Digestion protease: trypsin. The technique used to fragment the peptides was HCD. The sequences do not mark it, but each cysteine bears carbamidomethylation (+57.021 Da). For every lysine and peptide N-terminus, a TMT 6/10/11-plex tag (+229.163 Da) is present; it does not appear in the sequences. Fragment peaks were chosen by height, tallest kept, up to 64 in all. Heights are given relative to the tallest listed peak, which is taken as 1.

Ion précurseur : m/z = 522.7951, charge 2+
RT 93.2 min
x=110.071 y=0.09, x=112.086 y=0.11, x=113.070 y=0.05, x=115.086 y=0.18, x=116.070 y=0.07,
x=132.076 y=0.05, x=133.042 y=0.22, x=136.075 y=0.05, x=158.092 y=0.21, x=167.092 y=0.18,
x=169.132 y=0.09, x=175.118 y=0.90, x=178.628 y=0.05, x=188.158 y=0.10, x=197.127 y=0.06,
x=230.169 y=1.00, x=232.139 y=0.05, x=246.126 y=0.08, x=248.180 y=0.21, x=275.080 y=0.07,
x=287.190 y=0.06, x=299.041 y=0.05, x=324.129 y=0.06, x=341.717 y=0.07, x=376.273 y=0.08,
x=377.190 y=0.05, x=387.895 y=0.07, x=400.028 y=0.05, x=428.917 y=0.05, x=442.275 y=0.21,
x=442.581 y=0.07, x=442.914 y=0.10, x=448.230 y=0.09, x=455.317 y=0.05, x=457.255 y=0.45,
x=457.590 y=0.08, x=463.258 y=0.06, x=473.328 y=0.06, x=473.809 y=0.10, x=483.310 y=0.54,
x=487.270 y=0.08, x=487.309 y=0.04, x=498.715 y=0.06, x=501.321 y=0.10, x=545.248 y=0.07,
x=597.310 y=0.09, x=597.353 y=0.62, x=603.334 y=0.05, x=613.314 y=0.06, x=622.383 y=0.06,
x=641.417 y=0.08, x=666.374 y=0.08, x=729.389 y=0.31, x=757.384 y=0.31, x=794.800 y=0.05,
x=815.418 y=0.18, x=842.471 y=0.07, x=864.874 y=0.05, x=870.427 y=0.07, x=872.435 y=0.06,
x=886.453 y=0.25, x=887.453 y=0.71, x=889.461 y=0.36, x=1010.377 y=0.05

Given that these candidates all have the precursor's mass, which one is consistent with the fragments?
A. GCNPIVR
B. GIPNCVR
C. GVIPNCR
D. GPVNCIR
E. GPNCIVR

Selected: D, GPVNCIR.

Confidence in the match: probable, 90%
Assigned peaks: 112.086 [imm R-NH3], 133.042 [imm C(cam)], 158.092 [y1-NH3+], 175.118 [y1+], 230.169 [whole tag], 287.190 [b1+], 448.230 [y3+], 455.317 [a3+], 483.310 [b3+], 545.248 [y4-NH3+], 597.353 [b4+], 729.389 [a5+], 757.384 [b5+]